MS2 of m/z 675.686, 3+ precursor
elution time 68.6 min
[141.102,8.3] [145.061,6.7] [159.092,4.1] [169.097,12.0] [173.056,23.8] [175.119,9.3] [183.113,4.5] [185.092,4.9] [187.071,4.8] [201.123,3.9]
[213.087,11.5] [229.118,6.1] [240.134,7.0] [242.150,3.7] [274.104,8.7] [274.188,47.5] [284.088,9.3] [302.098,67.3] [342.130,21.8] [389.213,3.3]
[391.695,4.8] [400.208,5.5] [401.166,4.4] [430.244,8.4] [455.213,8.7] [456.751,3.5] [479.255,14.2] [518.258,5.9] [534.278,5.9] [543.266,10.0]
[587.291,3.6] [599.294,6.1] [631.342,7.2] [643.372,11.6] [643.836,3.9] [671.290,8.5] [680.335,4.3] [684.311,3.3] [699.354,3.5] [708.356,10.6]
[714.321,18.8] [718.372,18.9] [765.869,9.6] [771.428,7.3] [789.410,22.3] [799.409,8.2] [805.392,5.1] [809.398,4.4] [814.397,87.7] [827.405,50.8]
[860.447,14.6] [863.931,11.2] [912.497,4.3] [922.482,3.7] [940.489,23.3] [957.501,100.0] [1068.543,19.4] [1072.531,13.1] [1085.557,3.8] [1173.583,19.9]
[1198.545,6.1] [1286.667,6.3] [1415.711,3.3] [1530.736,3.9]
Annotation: 175.119 (y1) | 274.188 (y2) | 389.213 (y3) | 518.258 (y4) | 631.342 (y5) | 718.372 (y6) | 789.410 (y7) | 860.447 (y8) | 957.501 (y9) | 479.255 (y9²⁺) | 1085.557 (y10) | 599.294 (b6) | 714.321 (b7) | 827.405 (b8) | 940.489 (b9) | 1068.543 (b10) | 534.278 (y10-H2O²⁺) | 809.398 (b8-H2O) | 922.482 (b9-H2O) | 799.409 (a8) | 912.497 (a9) | 141.102 (int(PA-CO)) | 169.097 (int(PA)) | 183.113 (int(SL-H2O)) | 201.123 (int(SL)) | 229.118 (int(DL)) | 240.134 (int(PAA)) | 242.150 (int(IQ))
Top candidate: FASHGVDLIQPAASLEDVR
Estimated probability: 0.99
Modified residues: none
Calculated mass: 2024.0327 Da
Bonds covered: 13 of 18
Organism: Myxococcus xanthus
Order not fixed by the main ion series: F1-V6
Likely interfering peptide: DGEVPDELTDWQGRPWK (3+, m/z 676.65): 173.056 (b2) | 302.098 (b3) | 401.166 (b4) | 430.244 (y3) | 643.372 (y5) | 771.428 (y6) | 1072.531 (y8) | 1173.583 (y9) | 1286.667 (y10) | 1415.711 (y11) | 1530.736 (y12)

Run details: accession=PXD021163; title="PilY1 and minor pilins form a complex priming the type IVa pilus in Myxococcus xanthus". Taxon: Myxococcus xanthus DK 1622. The proteins were cleaved with trypsin. MS/MS acquired on Q Exactive.